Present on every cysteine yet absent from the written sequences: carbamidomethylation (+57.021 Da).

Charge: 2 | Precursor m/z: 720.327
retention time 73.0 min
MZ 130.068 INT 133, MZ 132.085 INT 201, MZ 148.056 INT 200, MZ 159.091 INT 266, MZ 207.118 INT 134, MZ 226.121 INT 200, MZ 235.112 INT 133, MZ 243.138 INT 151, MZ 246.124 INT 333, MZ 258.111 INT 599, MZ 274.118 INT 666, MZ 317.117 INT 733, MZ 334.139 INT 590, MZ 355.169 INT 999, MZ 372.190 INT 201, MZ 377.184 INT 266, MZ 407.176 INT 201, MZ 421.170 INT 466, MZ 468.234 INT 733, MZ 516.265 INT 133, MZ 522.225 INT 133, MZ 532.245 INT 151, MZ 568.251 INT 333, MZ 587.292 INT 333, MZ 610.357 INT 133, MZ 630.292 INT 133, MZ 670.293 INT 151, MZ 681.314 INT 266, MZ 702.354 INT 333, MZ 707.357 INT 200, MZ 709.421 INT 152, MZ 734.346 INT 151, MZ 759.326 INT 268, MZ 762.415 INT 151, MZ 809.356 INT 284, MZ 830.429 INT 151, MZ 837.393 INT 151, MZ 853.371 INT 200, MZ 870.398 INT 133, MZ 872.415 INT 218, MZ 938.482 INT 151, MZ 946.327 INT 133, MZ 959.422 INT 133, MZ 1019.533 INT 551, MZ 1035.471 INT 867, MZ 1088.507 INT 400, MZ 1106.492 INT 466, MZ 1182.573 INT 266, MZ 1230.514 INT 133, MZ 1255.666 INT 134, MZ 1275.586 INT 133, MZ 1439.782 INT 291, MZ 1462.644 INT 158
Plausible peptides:
* AADFPQELFSWE (high, 99%)
Modifications: none
Formula: C68H90N14O21
Backbone bonds with an ion: 7 of 11
Protein: Sulfotransferase 2A8 (Sult2a8, Q8BGL3)
Position in protein: 271-282
Species: Mus musculus
Measured neutral mass: 1438.639 Da
Explained peaks: 334.139: y2, 421.170: y3, 568.251: y4, 681.314: y5, 1035.471: y8, 258.111: b3, 630.292: b6, 759.326: b7, 872.415: b8, 1088.507: b10-H2O, 1275.586: b11-NH3, 159.091: imm(W)

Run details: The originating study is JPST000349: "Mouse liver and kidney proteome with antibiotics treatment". The specimen is from Mus musculus. Conditions of this sample: material: liver. Enzyme used for proteolysis: trypsin. Note that the instrument was TripleTOF 5600.